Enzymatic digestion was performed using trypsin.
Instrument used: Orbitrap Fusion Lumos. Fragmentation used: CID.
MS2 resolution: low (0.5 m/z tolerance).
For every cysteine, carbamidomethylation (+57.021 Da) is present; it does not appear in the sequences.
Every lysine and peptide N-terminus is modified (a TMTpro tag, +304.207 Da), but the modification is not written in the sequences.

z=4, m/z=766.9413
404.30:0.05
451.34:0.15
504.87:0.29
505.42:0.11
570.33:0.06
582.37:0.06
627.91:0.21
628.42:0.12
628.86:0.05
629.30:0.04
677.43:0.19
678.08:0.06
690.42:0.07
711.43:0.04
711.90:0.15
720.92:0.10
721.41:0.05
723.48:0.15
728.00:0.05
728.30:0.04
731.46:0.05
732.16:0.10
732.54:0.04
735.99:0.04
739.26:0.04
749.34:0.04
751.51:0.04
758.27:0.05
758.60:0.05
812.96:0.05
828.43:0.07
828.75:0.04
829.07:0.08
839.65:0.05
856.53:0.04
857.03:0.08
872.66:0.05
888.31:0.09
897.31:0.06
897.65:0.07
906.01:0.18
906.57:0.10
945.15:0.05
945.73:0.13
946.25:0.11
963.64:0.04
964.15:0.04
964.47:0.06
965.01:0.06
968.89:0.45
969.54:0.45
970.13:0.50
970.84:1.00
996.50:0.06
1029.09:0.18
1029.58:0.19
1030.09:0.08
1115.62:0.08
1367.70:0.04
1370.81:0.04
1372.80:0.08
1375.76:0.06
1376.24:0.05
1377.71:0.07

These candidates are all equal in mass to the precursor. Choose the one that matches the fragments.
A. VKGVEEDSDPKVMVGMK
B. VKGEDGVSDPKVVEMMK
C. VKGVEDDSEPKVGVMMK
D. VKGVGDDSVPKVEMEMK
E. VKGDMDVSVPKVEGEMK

VKGDMDVSVPKVEGEMK, labeled E. How many b and y ions does each candidate match? 8 for A, 7 for B, 11 for C, 7 for D and 20 for E.

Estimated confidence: 99%
Peak annotations:
504.87	b4(2+)
627.91	b6(2+)
677.43	b7(2+)
1029.09	y13(2+)
906.01	y11(2+)
711.90	b8-H2O(2+)
723.48	b12(3+)
451.34	y1
720.92	b8(2+)
996.50	y6
582.37	y2
404.30	b1
812.96	y9(2+)
711.43	y3
856.53	y10(2+)
963.64	y12(2+)